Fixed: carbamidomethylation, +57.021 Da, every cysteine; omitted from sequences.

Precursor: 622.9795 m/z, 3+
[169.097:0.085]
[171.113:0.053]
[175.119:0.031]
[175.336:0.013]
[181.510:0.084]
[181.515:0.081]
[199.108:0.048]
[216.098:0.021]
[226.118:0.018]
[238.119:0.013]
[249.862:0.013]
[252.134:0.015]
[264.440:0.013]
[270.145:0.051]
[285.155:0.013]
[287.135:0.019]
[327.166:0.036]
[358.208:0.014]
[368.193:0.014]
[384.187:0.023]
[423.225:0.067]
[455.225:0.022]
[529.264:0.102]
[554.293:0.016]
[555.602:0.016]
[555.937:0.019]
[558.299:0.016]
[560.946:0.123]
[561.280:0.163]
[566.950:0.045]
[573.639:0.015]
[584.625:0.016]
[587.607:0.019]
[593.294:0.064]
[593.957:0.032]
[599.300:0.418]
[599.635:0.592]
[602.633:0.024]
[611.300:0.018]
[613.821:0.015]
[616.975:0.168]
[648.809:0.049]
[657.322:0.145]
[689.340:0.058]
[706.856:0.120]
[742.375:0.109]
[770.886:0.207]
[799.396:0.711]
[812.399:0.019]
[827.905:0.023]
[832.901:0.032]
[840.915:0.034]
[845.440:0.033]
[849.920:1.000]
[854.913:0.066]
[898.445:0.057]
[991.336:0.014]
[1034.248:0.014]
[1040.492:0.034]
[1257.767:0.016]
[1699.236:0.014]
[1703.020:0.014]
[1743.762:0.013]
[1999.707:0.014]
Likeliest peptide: APTGGAVQQPDRPMTGQR (prob. 99%)
Chemical formula: C76H127N27O26S
Explained intensity: 82%
Bonds covered: 12 of 17
Protein match: Intraflagellar transport protein 74 (IFT74, Q6RCE1)
Protein's organism: Chlamydomonas reinhardtii
Precursor neutral mass: 1865.917 Da
Order not fixed by the main ion series: P10-D11, P13-Q17
Assignments: 169.097 -> b2, 171.113 -> internal AV, 175.119 -> y1, 199.108 -> internal PT, 216.098 -> internal TGG, 226.118 -> internal QP, 252.134 -> b3-H2O, 270.145 -> b3, 285.155 -> internal GGAV, 287.135 -> internal TGQ, 327.166 -> b4, 384.187 -> b5, 423.225 -> y7²⁺, 455.225 -> b6, 529.264 -> y9²⁺, 554.293 -> b7, 566.950 -> y16³⁺, 593.294 -> y10²⁺, 599.300 -> y17³⁺, 599.635 -> y17³⁺+i, 616.975 -> precursor-H2O³⁺, 648.809 -> y11-NH3²⁺, 657.322 -> y11²⁺, 689.340 -> y6, 706.856 -> y12²⁺, 742.375 -> y13²⁺, 770.886 -> y14²⁺, 799.396 -> y15²⁺, 840.915 -> y16-H2O²⁺, 845.440 -> y7, 849.920 -> y16²⁺, 898.445 -> y17²⁺, 1040.492 -> y9-NH3

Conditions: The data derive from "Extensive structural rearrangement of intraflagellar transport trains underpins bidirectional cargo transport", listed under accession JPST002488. The sample derives from Chlamydomonas reinhardtii. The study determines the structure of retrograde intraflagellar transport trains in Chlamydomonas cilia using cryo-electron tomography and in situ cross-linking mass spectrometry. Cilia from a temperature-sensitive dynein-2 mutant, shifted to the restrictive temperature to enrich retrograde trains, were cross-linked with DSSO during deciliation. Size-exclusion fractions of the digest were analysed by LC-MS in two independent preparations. Recorded for this sample: strain: CC-4422 (dhc1b-3, mt+); genotype: dhc1b-3 temperature-sensitive dynein-2 heavy chain mutant; material: cilia; treatment: 34 °C for 10 hours, in situ DSSO cross-linking; medium: Tris-acetate-phosphate (TAP); extract: DSSO cross-linked peptides, size exclusion chromatography fraction; fraction: SEC B12. Proteins were cut into peptides with trypsin. MS instrument: Orbitrap Eclipse.